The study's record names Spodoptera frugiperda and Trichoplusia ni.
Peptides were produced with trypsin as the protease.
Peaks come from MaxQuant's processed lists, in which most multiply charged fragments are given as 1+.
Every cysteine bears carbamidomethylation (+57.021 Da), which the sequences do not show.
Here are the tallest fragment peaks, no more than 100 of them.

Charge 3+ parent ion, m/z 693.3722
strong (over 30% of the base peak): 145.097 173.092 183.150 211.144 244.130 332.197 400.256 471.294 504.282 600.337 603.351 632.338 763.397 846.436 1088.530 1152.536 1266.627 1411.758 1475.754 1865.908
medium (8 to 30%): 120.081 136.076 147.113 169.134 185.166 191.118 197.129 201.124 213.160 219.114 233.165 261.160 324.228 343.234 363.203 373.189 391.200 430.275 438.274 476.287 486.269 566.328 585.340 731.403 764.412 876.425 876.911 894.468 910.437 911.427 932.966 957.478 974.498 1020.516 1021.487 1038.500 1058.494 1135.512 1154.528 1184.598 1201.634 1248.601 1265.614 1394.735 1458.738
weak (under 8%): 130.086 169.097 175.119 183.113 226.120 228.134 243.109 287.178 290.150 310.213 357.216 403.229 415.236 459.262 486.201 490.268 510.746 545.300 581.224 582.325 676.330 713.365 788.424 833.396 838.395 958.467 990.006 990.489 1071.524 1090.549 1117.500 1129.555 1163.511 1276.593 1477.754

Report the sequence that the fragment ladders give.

Precursor (3+) at m/z 693.3722: neutral mass 2077.095 Da.

Reading the y ions from the C-terminus, with water plus a proton (19.018) as the start:
y1 147.113: +128.095 = K
y3 343.234: +196.121 = possibly P + V (order not shown)
y4 400.256: +57.022 = G
y5 471.294: +71.038 = A
y6 600.337: +129.043 = E
y7 763.397: +163.060 = Y
y8 910.437: +147.040 = M(+15.99)
y9 1038.500: +128.063 = Q
y10 1152.536: +114.036 = N
y11 1265.614: +113.078 = L/I
y13 1475.754: +210.140 = possibly L/I + P (order not shown)
From: last y ion; to: whole peptide (MH+); difference: 602.35 = an unread stretch

The b-ion series, read from the N-terminus, with a start of 1.007 (one proton):
b2 173.092: +172.085 = possibly A + T (order not shown)
b3 244.130: +71.038 = A
b4 391.200: +147.070 = F
b5 504.282: +113.082 = L/I
b6 603.351: +99.069 = V

Together the steps give <172.085>AFLV<210.140>LNQM(ox)YEAG<196.121>K, with each open stretch written as its mass. Read L as L or I.

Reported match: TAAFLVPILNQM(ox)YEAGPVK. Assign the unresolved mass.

172.085: TA, 172.085 by calculation
210.140: PI, 210.137 by calculation
196.121: PV, 196.121 by calculation
The peptide's calculated mass is 2077.092 Da.

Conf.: high, 99%
Identified fragments: imm(F) at 120.081; y1-NH3+ at 130.086; imm(Y) at 136.076; a2+ at 145.097; y1+ at 147.113; int VP-CO at 169.134; b2+ at 173.092; int PI-CO at 183.150; int LV-CO at 185.166; int AF-CO at 191.118; int VP at 197.129; int PI at 211.144; int LV at 213.160; int AF at 219.114; b3-H2O+ at 226.120; int LN at 228.134; int FL-CO at 233.165; int NQ at 243.109; b3+ at 244.130; int FL at 261.160; int AAF at 290.150; int LVP at 310.213; int PIL at 324.228; int AFL at 332.197; y3+ at 343.234; a4+ at 363.203; b4-H2O+ at 373.189; b4+ at 391.200; y4+ at 400.256; int PILN at 438.274; y5+ at 471.294; a5+ at 476.287; b5-H2O+ at 486.269; b5+ at 504.282; y9-H2O++ at 510.746; int PILNQ at 566.328; y6-H2O+ at 582.325; b6-H2O+ at 585.340; y6+ at 600.337; b6+ at 603.351; int PILNQM(ox) at 713.365; y7+ at 763.397; y8-CH4SO+ at 846.436; y8+ at 910.437; y9-CH4SO+ at 974.498; y9+ at 1038.500; y10-NH3+ at 1135.512; y10+ at 1152.536; y11-NH3+ at 1248.601; y11+ at 1265.614; y11+ M+1 at 1266.627; y13-CH4SO+ at 1411.758; y13-NH3+ at 1458.738; y13+ at 1475.754